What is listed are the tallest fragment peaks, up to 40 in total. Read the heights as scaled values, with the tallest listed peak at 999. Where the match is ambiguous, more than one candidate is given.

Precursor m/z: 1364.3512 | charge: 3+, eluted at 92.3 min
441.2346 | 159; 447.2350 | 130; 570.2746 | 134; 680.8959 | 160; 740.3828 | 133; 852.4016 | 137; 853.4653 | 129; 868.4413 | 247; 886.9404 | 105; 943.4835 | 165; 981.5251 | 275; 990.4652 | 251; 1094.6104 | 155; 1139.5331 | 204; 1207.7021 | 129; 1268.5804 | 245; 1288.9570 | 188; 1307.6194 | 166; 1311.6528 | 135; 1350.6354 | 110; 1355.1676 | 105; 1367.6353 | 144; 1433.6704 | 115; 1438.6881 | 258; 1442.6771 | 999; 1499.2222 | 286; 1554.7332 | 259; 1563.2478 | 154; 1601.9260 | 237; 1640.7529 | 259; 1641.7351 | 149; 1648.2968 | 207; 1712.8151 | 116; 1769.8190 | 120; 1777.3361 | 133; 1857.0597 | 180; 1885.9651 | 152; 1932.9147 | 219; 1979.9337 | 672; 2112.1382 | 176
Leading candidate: no confident match
Precursor neutral mass: 4090.032 Da

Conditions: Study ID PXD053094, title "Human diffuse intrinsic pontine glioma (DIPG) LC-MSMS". Source organism: Homo sapiens. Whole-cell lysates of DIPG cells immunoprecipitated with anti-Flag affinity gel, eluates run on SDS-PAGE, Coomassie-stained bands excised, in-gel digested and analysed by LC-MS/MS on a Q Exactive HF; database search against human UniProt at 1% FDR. Conditions of this sample: material: anti-Flag immunoprecipitate from whole-cell lysate; extract: Flag affinity pull-down, SDS-PAGE gel bands. Cleaved with trypsin. How were the spectra acquired? On Q Exactive HF, using HCD.